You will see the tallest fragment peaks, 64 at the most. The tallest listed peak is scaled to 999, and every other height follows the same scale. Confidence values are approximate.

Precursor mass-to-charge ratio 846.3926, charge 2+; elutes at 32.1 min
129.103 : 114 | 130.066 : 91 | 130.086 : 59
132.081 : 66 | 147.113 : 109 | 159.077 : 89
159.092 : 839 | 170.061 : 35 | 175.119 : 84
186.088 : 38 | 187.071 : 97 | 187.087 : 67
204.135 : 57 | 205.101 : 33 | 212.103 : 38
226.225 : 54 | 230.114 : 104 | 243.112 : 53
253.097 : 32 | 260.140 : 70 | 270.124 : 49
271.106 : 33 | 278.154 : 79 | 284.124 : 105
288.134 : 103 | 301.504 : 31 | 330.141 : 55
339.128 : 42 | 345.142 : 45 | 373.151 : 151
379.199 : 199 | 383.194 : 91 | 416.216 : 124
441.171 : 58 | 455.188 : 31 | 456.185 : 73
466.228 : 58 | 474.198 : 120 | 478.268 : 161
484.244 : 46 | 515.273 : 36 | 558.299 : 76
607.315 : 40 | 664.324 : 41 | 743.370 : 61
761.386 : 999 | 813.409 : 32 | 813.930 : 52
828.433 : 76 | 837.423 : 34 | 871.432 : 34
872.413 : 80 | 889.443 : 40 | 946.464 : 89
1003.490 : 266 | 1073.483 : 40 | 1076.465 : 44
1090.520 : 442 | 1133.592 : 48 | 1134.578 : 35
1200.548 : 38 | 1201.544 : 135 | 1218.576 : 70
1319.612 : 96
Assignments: 147.113 is y1 +K | 278.154 is y2 +M | 379.199 is y3 +T | 478.268 is y4 +V | 607.315 is y5 +E | 761.386 is y7 +PG | 889.443 is y8 +Q | 946.464 is y9 +G | 1003.490 is y10 +G | 1090.520 is y11 +S | 1218.576 is y12 +Q | 187.071 is b2 +GE | 373.151 is b3 +W | 474.198 is b4 +T | 129.103 is y1-18 | 130.086 is y1-17 | 260.140 is y2-18 | 743.370 is y7-18 | 871.432 is y8-18 | 872.413 is y8-17 | 1073.483 is y11-17 | 1201.544 is y12-17 | 456.185 is b4-18 | 159.077 is a2 | 186.088 is GQ internal | 212.103 is TQ-18 internal | 230.114 is TQ internal | 270.124 is WT-18 internal | 284.124 is PGE internal | 288.134 is WT internal | 330.141 is QSGG internal | 383.194 is PGEV internal | 159.092 is Imm-W
Proposed sequence: GEWTQSGGQPGEVTMK
Reliability: 0.99
Could also be: n/a
Modifications: none | Calculated mass: 1690.7621 Da | Error: +5.1 ppm | Explained intensity: 75% | Cleavages seen: 13 of 15 | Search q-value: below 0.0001 | Observed mass: 1690.771 Da | Order taken from the database: G1-E2, P10-G11

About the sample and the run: Species of origin: Streptomyces peucetius subsp. caesius. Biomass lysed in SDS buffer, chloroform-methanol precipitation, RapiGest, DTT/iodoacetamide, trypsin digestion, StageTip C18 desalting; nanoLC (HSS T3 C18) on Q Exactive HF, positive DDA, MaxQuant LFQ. The protease here was trypsin. The spectra come from Q Exactive HF, and fragmentation was by HCD.